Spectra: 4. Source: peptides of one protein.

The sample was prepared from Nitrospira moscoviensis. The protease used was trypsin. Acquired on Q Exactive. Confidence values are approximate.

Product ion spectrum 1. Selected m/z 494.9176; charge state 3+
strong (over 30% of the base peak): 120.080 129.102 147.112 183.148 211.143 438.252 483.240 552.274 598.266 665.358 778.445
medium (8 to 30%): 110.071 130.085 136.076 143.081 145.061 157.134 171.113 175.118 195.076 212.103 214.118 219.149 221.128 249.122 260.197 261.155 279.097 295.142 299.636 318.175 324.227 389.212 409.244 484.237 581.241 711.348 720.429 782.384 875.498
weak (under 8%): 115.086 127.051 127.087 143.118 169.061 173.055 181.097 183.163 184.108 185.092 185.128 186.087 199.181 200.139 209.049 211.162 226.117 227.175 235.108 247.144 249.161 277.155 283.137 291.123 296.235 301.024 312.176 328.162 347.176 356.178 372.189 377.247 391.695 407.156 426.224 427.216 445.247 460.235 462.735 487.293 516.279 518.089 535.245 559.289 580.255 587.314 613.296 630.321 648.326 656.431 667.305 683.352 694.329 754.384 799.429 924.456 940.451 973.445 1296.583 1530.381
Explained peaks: 175.118 = y1 +R, 312.176 = y2 +H, 426.224 = y3 +N, 483.240 = y4 +G, 598.266 = y5 +N(deam), 299.636 = y5++, 711.348 = y6 +L, 356.178 = y6++, 782.384 = y7 +A, 391.695 = y7++, 427.216 = y8++ +A, 924.456 = y9 +A, 462.735 = y9++, 212.103 = b2 +NP, 559.289 = b5 +TFV, 630.321 = b6 +A, 581.241 = y5-NH3, 291.123 = y5-NH3++, 694.329 = y6-NH3, 195.076 = b2-NH3, 295.142 = b3-H2O, 613.296 = b6-NH3, 683.352 = b7-H2O, 754.384 = b8-H2O, 184.108 = a2, 214.118 = internal AAA, 516.279 = internal PTFVA, 587.314 = internal PTFVAA, 110.071 = imm(H), 120.080 = imm(F)
Candidate sequences: {"NPTFVAAALN(deam)GNHR": "99%"}

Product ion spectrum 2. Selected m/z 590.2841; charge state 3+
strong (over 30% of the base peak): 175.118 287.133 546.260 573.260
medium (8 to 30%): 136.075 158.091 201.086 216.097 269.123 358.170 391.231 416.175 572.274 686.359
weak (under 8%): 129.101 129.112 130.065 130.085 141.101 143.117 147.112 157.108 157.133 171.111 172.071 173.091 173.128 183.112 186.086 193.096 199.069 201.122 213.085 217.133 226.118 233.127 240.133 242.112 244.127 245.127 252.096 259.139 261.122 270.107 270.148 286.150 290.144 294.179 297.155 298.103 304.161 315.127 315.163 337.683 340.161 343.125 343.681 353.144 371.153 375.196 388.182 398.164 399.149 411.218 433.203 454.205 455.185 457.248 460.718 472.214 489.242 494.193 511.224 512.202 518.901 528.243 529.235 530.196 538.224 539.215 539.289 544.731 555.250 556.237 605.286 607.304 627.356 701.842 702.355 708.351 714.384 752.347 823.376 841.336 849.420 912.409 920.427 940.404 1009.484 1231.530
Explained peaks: 147.112 = y1 +K, 294.179 = y2 +F, 391.231 = y3 +P, 607.304 = y5 +TD, 708.351 = y6 +T, 823.376 = y7 +N(deam), 920.427 = y8 +P, 460.718 = y8++, 245.127 = b2 +FP, 686.359 = b6, 343.681 = b6++, 849.420 = b7 +Y, 129.101 = y1-H2O, 130.085 = y1-NH3, 573.260 = b10-NH3++, 217.133 = a2, 129.112 = imm(R), 136.075 = imm(Y)
Candidate sequences: {"FPVRADYPN(deam)TTDPFK": "99%"}

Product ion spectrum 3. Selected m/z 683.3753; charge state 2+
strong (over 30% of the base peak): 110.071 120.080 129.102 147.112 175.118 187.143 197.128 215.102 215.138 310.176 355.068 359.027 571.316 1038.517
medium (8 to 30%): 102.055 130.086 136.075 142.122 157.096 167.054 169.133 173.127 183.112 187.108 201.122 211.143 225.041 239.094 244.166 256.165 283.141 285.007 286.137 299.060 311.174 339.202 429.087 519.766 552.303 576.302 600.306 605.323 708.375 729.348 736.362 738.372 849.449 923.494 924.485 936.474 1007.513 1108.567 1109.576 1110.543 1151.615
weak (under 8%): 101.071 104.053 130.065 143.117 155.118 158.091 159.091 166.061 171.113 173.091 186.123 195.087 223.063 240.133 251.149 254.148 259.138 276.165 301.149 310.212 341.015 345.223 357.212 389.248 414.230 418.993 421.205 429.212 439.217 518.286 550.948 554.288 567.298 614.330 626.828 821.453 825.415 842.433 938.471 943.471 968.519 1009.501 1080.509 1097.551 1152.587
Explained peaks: 147.112 = y1 +K, 310.176 = y2 +Y, 439.217 = y3 +E, 552.303 = y4 +L, 738.372 = y5 +W, 923.494 = y7 +GK, 1038.517 = y8 +N(deam), 519.766 = y8++, 1151.615 = y9 +L, 576.302 = y9++, 626.828 = y10++ +T, 215.138 = b2 +IT, 129.102 = y1-H2O, 130.086 = y1-NH3, 421.205 = y3-H2O, 849.449 = y6-NH3, 567.298 = y9-H2O++, 197.128 = b2-H2O, 310.212 = b3-H2O, 187.143 = a2, 286.137 = internal LN(deam)G, 301.149 = internal N(deam)GK, 414.230 = internal LN(deam)GK, 429.212 = internal WLE, 102.055 = imm(E), 136.075 = imm(Y), 159.091 = imm(W)
Candidate sequences: {"ITLN(deam)GKWLEYK": "90%"}

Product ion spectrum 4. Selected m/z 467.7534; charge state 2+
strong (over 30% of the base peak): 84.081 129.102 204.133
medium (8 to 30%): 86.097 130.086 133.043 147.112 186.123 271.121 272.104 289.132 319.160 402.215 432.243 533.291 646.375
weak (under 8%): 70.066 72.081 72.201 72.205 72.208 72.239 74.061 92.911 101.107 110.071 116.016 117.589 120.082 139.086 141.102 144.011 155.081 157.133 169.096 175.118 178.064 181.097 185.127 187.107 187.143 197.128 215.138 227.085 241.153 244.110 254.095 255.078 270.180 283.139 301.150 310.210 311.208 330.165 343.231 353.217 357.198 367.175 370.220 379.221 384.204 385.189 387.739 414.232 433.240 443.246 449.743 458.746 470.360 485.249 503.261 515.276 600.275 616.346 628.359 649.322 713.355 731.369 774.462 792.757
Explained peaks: 147.112 = y1 +K, 204.133 = y2 +G, 319.160 = y3 +N(deam), 432.243 = y4 +L, 533.291 = y5 +T, 646.375 = y6 +I, 774.462 = y7 +K, 387.739 = y7++, 289.132 = b2 +C(cam)K, 402.215 = b3 +I, 503.261 = b4 +T, 616.346 = b5 +L, 731.369 = b6 +N(deam), 129.102 = y1-H2O, 130.086 = y1-NH3, 186.123 = y2-H2O, 187.107 = y2-NH3, 301.150 = y3-H2O, 414.232 = y4-H2O, 515.276 = y5-H2O, 628.359 = y6-H2O, 379.221 = y7-NH3++, 271.121 = b2-H2O, 272.104 = b2-NH3, 384.204 = b3-H2O, 385.189 = b3-NH3, 485.249 = b4-H2O, 713.355 = b6-H2O, 133.043 = a1, 458.746 = parent-H2O++, 187.143 = internal IT-CO, 197.128 = internal IT-H2O, 215.138 = internal IT, 330.165 = internal TLN(deam), 343.231 = internal KIT, 443.246 = internal ITLN(deam), 74.061 = imm(T), 84.081 = imm(K-NH3), 86.097 = imm(L/I), 101.107 = imm(K)
Candidate sequences: {"C(cam)KITLN(deam)GK": "99%"}

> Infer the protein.
Cyanate hydratase (cynS, A0A0K2GAS4).

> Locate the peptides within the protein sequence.
NPTFVAAALNGNHR (31-44), FPVRADYPNTTDPFK (70-84), CKITLNGK (132-139), ITLNGKWLEYK (134-144).

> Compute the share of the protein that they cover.
The peptides cover 42 of the 146 residues, i.e. 29%.